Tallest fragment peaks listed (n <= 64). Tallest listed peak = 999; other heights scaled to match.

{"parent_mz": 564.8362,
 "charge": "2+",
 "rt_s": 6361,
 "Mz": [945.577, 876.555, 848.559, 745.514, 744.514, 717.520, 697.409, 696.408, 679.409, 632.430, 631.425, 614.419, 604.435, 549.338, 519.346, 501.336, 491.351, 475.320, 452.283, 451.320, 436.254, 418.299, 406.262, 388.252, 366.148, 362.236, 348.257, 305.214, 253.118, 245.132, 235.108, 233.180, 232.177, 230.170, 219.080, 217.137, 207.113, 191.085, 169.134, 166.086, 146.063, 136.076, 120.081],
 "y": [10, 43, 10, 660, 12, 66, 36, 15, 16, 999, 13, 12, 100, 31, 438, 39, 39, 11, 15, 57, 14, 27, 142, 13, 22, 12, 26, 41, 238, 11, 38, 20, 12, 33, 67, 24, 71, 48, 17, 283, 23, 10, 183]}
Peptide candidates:
1. [TMTpro]-TLLLMSF (prob. 99%)
Molecular formula: C47[13C]7H90N8[15N]2O13S; Bond coverage: 6 of 6; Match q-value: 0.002; Precursor neutral mass: 1127.658 Da; Cleavage: one end was not made by the enzyme; Residues whose order the peaks leave open: none
Fragment annotation: 120.081 [imm F], 166.086 [y1], 191.085 [int. MS-CO], 217.137 [int. LM-CO], 219.080 [int. MS], 235.108 [y2-H2O], 245.132 [int. LM], 253.118 [y2], 305.214 [intact tag], 366.148 [y3-H2O], 406.262 [b1], 491.351 [a2], 501.336 [b2-H2O], 519.346 [b2], 604.435 [a3], 614.419 [b3-H2O], 632.430 [b3], 717.520 [a4], 745.514 [b4], 848.559 [a5], 876.555 [b5], 945.577 [b6-H2O]

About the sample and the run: The sample derives from Rattus norvegicus. The sample: material: hippocampus; time: aged (70 weeks old at start); tmt mix: ethanol gavage and water gavage rats; fraction: 22. Proteolysis: trypsin. Data acquired on Q Exactive HF.